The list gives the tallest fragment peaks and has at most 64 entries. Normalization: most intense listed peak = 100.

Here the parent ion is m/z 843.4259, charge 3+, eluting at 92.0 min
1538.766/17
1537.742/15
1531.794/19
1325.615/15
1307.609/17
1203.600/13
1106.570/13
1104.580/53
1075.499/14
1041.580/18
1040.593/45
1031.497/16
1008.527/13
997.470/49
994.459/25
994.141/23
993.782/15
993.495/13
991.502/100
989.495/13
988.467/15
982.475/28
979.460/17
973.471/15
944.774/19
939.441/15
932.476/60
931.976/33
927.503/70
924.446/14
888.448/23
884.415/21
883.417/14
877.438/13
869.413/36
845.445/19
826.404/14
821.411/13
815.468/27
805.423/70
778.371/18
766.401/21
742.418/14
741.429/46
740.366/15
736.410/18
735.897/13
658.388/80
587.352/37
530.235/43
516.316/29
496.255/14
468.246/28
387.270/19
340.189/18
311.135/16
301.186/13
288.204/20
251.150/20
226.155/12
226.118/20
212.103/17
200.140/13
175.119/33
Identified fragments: 175.119 is y1 +R | 288.204 is y2 +I | 387.270 is y3 +V | 516.316 is y4 +E | 587.352 is y5 +A | 658.388 is y6 +A | 805.423 is y7 +M[Oxidation] | 991.502 is y8 +W | 496.255 is y8^2+ | 1104.580 is y9 +L | 1531.794 is y14 | 766.401 is y14^2+ | 530.235 is b5 | 740.366 is b7 +PL | 869.413 is b8 +E | 997.470 is b9 +Q | 1325.615 is b13 | 741.429 is y7-64 | 927.503 is y8-64 | 1040.593 is y9-64 | 979.460 is b9-18 | 1307.609 is b13-18 | 226.118 is internal QP | 468.246 is internal QPLE
Rank 1: WSGAQPLEQPSGSVLWM[Oxidation]AAEVIR
Est. probability: 0.99
Mods: oxidation on M17
Elemental formula: C113H174N30O34S
Theoretical neutral mass: 2527.2529 Da
Precursor mass error: +1.2 ppm
Intensity explained: 55%
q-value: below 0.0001
From protein: Serine/threonine-protein kinase A-Raf (Araf, P04627)
Neutral mass: 2527.256 Da

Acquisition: Sample organism: Mus musculus. Sample details: strain: NRAS-mutated mouse melanoma cells; material: cultured melanoma cells; medium: HAM F-12 with 10% fetal bovine serum; extract: anti-ARAF immunoprecipitation, on-bead tryptic digest. Protein digestion was performed with trypsin. Fragmentation: HCD; instrument: Q Exactive HF-X.